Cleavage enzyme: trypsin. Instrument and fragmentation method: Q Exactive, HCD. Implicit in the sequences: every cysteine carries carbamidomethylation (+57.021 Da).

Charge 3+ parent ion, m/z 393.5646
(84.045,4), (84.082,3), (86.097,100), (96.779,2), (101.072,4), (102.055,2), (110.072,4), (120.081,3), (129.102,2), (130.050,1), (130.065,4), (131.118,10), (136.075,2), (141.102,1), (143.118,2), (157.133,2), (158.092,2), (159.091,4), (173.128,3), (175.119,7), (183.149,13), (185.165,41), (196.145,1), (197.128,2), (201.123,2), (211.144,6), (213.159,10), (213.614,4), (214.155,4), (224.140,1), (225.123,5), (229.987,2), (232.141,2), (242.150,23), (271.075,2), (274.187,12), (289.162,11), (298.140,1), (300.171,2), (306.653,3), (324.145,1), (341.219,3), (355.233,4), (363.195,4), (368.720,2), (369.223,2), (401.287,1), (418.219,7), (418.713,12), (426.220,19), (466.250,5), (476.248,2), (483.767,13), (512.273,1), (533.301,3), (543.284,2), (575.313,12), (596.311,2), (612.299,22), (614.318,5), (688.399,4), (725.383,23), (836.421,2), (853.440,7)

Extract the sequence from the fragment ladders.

Since the precursor at m/z 393.5646 has charge 3+, its neutral mass is 1177.672 Da.

Start at 19.018 (water plus a proton) and follow the y series from the C-terminus:
y1 175.119: +156.101 = R
y2 232.141: +57.022 = G
y3 289.162: +57.021 = G
y4 426.220: +137.058 = H
y5 612.299: +186.079 = W
y6 725.383: +113.084 = L/I
y7 853.440: +128.057 = Q
From the last y ion up to MH+: 325.24 = a gap of unknown composition

Together the steps give [325.24]QLWHGGR, with each open stretch written as its mass. Each L may be isoleucine.

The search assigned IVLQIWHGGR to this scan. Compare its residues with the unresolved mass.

IVL accounts for the 325.24 gap (calc. 325.237).
Whole peptide: calculated 1177.672 Da, measured 1177.672.

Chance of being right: 99%
Peak labels: 84.045 is immonium Q-NH3 | 86.097 is immonium L/I | 101.072 is immonium Q | 110.072 is immonium H | 158.092 is y1-NH3 | 159.091 is immonium W | 175.119 is y1 | 185.165 is a2 | 213.159 is b2 | 213.614 is y4++ | 214.155 is int(LQ-CO) | 232.141 is y2 | 242.150 is int(LQ) | 289.162 is y3 | 298.140 is y5-NH3++ | 300.171 is int(IW) | 306.653 is y5++ | 324.145 is int(WH) | 341.219 is int(VLQ) | 355.233 is int(LQI) | 363.195 is y6++ | 418.713 is y7-NH3++ | 426.220 is y4 | 483.767 is y8++ | 533.301 is y9++ | 612.299 is y5 | 725.383 is y6 | 836.421 is y7-NH3 | 853.440 is y7